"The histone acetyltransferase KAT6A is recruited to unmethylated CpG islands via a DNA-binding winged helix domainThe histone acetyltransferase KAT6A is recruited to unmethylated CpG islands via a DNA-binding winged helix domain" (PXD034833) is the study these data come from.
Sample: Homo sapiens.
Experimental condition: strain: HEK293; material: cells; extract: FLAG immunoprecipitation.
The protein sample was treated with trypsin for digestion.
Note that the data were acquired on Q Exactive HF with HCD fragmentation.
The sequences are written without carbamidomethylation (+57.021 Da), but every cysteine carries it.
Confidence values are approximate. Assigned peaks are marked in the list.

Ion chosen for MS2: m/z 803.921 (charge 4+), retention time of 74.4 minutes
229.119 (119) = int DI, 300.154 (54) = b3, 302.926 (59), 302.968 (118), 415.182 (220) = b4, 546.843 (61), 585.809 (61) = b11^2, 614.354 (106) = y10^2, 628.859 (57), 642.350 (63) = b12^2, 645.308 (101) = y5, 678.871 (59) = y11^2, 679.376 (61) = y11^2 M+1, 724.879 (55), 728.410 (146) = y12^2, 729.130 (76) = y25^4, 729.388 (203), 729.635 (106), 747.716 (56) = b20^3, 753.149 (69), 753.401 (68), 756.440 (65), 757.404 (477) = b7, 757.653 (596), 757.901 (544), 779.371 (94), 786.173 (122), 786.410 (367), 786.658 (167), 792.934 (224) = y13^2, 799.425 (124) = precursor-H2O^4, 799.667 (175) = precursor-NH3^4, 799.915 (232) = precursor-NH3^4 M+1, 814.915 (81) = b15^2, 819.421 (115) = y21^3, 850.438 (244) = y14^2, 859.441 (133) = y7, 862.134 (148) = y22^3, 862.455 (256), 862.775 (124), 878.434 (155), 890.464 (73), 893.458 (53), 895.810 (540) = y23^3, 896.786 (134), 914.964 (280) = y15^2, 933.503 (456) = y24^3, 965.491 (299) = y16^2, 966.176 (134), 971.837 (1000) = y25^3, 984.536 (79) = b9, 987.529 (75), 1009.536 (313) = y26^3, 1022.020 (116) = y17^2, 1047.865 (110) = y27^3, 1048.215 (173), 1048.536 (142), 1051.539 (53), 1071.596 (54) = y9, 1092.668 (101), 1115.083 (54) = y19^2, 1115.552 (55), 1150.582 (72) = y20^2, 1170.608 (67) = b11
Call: ADIDLTKRAGELTEDEVERVITIMQNPR [99%]
Mods: none | Calculated mass: 3211.6507 Da | Share of listed intensity explained: 60% | Bond coverage: 21 of 27 | Species: Homo sapiens | Measured neutral mass: 3211.655 Da | Residues whose order the peaks leave open: G10-E11, T22-I23, M24-R28